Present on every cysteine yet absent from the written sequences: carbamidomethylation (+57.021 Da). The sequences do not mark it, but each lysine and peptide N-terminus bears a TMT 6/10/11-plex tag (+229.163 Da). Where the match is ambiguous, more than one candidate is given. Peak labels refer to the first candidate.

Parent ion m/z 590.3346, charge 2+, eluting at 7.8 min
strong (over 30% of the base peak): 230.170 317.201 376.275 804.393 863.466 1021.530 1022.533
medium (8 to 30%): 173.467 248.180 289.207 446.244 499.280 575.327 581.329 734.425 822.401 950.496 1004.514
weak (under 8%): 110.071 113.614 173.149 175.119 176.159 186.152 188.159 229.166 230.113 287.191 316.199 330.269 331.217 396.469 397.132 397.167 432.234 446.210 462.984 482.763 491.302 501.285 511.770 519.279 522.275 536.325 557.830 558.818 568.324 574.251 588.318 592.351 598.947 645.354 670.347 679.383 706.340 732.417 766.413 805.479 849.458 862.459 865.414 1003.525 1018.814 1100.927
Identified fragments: 376.275 (y1), 491.302 (y2), 592.351 (y3), 679.383 (y4), 766.413 (y5), 863.466 (y6), 432.234 (y6^2), 317.201 (b1), 501.285 (b3), 588.318 (b4), 804.393 (b6), 575.327 (y3-NH3), 289.207 (a1), 581.329 (prec-H2O^2), 230.170 (intact tag)
Ranked matches:
1. SPSSTDK (99%)
Modified residues: only the fixed ones
Monoisotopic mass: 1178.6549 Da
Precursor error: -0.2 ppm
Intensity explained: 46%
Source protein: Sorting nexin-3 (CTHT_0011560, G0S0X3)
Measured neutral mass: 1178.655 Da

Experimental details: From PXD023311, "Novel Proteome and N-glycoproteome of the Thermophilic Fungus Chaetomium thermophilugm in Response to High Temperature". The sample material stems from Thermochaetoides thermophila. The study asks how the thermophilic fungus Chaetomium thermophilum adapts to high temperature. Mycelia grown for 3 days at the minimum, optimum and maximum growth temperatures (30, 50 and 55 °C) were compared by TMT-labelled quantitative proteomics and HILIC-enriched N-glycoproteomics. Recorded for this sample: strain: CGMCC 3.17990; material: mycelium; medium: CCM medium; time: 3 days growth; temperature: 30, 50 and 55 °C mixed in one TMT set; fraction: 13. The proteins underwent trypsin digestion. The fragmentation method was HCD, and the measurements were made on Q Exactive Plus.